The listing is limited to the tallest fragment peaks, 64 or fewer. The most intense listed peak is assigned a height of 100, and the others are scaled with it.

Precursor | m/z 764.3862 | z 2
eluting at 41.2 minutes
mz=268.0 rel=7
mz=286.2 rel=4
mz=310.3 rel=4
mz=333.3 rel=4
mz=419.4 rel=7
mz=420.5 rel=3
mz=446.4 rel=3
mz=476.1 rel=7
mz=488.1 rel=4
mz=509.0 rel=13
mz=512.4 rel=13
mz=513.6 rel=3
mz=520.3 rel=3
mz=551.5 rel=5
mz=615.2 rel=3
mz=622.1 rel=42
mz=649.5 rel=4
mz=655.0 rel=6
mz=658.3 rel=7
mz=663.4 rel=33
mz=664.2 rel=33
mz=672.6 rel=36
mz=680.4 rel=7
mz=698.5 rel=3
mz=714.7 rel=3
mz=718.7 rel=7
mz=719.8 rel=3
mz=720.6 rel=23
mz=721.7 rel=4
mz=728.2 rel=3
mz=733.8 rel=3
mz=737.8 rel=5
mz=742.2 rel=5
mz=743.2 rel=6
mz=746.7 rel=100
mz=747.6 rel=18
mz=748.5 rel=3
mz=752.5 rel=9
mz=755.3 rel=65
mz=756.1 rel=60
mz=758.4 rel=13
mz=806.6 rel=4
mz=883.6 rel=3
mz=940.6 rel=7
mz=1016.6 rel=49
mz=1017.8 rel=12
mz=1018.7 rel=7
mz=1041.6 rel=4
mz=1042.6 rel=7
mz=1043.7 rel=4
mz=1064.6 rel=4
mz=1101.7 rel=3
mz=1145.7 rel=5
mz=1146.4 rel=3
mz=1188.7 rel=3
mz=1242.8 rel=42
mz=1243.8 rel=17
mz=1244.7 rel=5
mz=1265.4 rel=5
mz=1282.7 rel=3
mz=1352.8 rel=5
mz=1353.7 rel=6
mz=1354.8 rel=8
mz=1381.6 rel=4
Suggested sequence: PSTPEPLC(cam)QVMLR
Match probability: 99%
Competing matches: none close
Mods: carbamidomethylation on C8; Elemental formula: C65H110N18O20S2; Calculated mass: 1526.7585 Da; Matched intensity: 44%; Cleavages seen: 7 of 12; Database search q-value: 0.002; Neutral mass: 1526.758 Da; Residues whose order the peaks leave open: P1-S2, P6-L7, C8-V10, M11-L12
Peak assignments:
mz=268.0 rel=7 assignment=none
mz=286.2 rel=4 assignment=b3
mz=310.3 rel=4 assignment=none
mz=333.3 rel=4 assignment=none
mz=419.4 rel=7 assignment=y3
mz=420.5 rel=3 assignment=none
mz=446.4 rel=3 assignment=none
mz=476.1 rel=7 assignment=none
mz=488.1 rel=4 assignment=none
mz=509.0 rel=13 assignment=y8++
mz=512.4 rel=13 assignment=b5
mz=513.6 rel=3 assignment=b5 M+1
mz=520.3 rel=3 assignment=none
mz=551.5 rel=5 assignment=none
mz=615.2 rel=3 assignment=none
mz=622.1 rel=42 assignment=y10++
mz=649.5 rel=4 assignment=none
mz=655.0 rel=6 assignment=none
mz=658.3 rel=7 assignment=none
mz=663.4 rel=33 assignment=y11-H2O++
mz=664.2 rel=33 assignment=none
mz=672.6 rel=36 assignment=y11++
mz=680.4 rel=7 assignment=none
mz=698.5 rel=3 assignment=none
mz=714.7 rel=3 assignment=none
mz=718.7 rel=7 assignment=none
mz=719.8 rel=3 assignment=none
mz=720.6 rel=23 assignment=none
mz=721.7 rel=4 assignment=none
mz=728.2 rel=3 assignment=none
mz=733.8 rel=3 assignment=none
mz=737.8 rel=5 assignment=none
mz=742.2 rel=5 assignment=none
mz=743.2 rel=6 assignment=none
mz=746.7 rel=100 assignment=none
mz=747.6 rel=18 assignment=none
mz=748.5 rel=3 assignment=none
mz=752.5 rel=9 assignment=none
mz=755.3 rel=65 assignment=p-H2O++
mz=756.1 rel=60 assignment=none
mz=758.4 rel=13 assignment=none
mz=806.6 rel=4 assignment=y6
mz=883.6 rel=3 assignment=none
mz=940.6 rel=7 assignment=none
mz=1016.6 rel=49 assignment=y8
mz=1017.8 rel=12 assignment=y8 M+1
mz=1018.7 rel=7 assignment=none
mz=1041.6 rel=4 assignment=none
mz=1042.6 rel=7 assignment=none
mz=1043.7 rel=4 assignment=none
mz=1064.6 rel=4 assignment=none
mz=1101.7 rel=3 assignment=none
mz=1145.7 rel=5 assignment=y9
mz=1146.4 rel=3 assignment=none
mz=1188.7 rel=3 assignment=none
mz=1242.8 rel=42 assignment=y10
mz=1243.8 rel=17 assignment=y10 M+1
mz=1244.7 rel=5 assignment=none
mz=1265.4 rel=5 assignment=none
mz=1282.7 rel=3 assignment=none
mz=1352.8 rel=5 assignment=none
mz=1353.7 rel=6 assignment=b12
mz=1354.8 rel=8 assignment=none
mz=1381.6 rel=4 assignment=none

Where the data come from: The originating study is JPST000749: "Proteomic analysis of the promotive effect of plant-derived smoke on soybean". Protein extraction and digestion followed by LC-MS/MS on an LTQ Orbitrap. Conditions of this sample: organism: Glycine max (soybean). Proteolytic enzyme: trypsin. Note that the instrument was LTQ Orbitrap. Fragment masses are of low resolution, good to about 0.5 m/z.